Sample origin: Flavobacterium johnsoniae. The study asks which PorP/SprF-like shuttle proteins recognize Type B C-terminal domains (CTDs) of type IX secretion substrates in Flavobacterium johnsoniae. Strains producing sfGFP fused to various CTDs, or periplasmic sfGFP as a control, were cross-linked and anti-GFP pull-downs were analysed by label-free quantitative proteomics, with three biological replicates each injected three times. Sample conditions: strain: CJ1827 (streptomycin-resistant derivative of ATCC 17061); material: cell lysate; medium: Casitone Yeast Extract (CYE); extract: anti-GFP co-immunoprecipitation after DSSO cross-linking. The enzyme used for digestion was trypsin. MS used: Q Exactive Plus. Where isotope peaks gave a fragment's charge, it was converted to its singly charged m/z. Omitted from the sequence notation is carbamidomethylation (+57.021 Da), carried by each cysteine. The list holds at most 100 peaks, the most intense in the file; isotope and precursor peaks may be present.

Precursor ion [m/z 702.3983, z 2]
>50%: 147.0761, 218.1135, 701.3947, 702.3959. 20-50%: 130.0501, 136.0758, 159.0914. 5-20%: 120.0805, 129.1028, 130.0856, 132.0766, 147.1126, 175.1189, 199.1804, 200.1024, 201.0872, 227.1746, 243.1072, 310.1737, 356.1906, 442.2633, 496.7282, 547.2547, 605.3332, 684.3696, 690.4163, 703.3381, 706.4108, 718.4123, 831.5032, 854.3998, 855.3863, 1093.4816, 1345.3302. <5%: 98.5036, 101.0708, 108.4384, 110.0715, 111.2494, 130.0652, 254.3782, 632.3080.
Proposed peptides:
#1 LLYASGLINQIAQ: 0.99
Modified residues: none | Mass error: +0.0 ppm | Intensity explained: 58% | Cleavages seen: 6 of 12 | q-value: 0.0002 | From protein: Outer membrane protein, cobalt-zinc-cadmium efflux system (SAMN05444388_11472, A0A1M5UNJ6) | Residues: 405-417 | Order not shown by the fragments: Y3-G6, N9-I11
Ion assignments: 702.3959 is precursor++ | 147.0761 is y1 | 218.1135 is y2 | 130.0501 is y1-NH3 | 136.0758 is imm Y | 227.1746 is b2 | 199.1804 is a2 | 718.4123 is b7 | 243.1072 is int NQ | 201.0872 is y2-NH3 | 605.3332 is b6 | 356.1906 is int INQ | 690.4163 is a7 | 200.1024 is y2-H2O | 831.5032 is b8 | 101.0708 is imm Q